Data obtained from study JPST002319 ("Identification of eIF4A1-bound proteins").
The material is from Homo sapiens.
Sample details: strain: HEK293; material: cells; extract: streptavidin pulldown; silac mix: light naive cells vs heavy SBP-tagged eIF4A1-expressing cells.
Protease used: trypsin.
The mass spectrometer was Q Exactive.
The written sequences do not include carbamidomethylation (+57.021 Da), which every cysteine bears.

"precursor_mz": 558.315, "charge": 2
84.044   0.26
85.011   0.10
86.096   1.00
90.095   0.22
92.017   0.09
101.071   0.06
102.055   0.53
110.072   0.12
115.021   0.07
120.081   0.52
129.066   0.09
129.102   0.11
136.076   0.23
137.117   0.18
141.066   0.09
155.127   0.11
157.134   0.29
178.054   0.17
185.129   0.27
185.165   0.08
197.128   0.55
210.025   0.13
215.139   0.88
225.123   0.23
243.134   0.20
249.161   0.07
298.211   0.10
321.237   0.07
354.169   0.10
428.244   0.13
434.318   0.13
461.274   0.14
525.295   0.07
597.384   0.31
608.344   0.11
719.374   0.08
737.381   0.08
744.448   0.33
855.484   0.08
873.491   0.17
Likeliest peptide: ELEFYLR[Label:13C(6)15N(4)]K[Label:13C(6)15N(2)]
ID confidence: confident
Other contenders: none
Modifications: a heavy SILAC label on R7 and a heavy SILAC label on K8
Calculated monoisotopic mass: 1114.6142 Da
Share of listed intensity explained: 64%
Bonds covered: 6 of 7
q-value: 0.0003
Protein: Small ribosomal subunit protein eS8 (RPS8, P62241)
Residues whose order the peaks leave open: E1-L2
Fragment ions:
- immonium L/I, 86.096
- a2, 215.139
- a1, 102.055
- immonium F, 120.081
- y5, 744.448
- y4, 597.384
- immonium E-H2O, 84.044
- b2-H2O, 225.123
- immonium Y, 136.076
- b2, 243.134
- y1-H2O, 137.117
- y6, 873.491
- y6-H2O^2, 428.244
- y3, 434.318
- y1, 155.127
- b3-H2O, 354.169
- y6-H2O, 855.484
- y2, 321.237